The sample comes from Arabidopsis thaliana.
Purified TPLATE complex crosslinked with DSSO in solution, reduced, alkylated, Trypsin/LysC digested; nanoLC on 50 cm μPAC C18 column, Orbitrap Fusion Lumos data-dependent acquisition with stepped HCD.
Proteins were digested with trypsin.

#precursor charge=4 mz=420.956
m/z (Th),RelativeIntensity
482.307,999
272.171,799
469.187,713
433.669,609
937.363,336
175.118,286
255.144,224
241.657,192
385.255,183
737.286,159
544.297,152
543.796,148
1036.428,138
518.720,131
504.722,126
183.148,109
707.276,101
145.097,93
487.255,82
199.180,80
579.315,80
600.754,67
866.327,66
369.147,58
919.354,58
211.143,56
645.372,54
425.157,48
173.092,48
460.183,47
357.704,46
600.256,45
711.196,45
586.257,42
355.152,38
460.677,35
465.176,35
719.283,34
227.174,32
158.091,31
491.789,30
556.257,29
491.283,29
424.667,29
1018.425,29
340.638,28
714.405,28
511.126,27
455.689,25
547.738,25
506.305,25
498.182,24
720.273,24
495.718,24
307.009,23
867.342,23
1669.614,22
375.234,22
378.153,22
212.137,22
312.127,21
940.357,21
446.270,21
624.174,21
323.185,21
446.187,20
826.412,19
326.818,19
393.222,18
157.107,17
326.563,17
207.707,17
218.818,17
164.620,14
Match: ILSQQGGEAVYPLPR plus an iron(III) ion in place of three protons (+52.911 Da), site not determined, probability 90%
Precursor neutral mass: 1679.795 Da
Ion assignments:
y1 175.118
y2 272.171
y3 385.255
y4 482.307
y4++ 241.657
y5 645.372
y5++ 323.185
b2 227.174
b8 866.327
b9 937.363
b10 1036.428
y1-H2O 157.107
y1-NH3 158.091
y2-NH3 255.144
y9-H2O++ 518.720
b9-H2O 919.354
a2 199.180
int(PL-CO) 183.148
int(PL) 211.143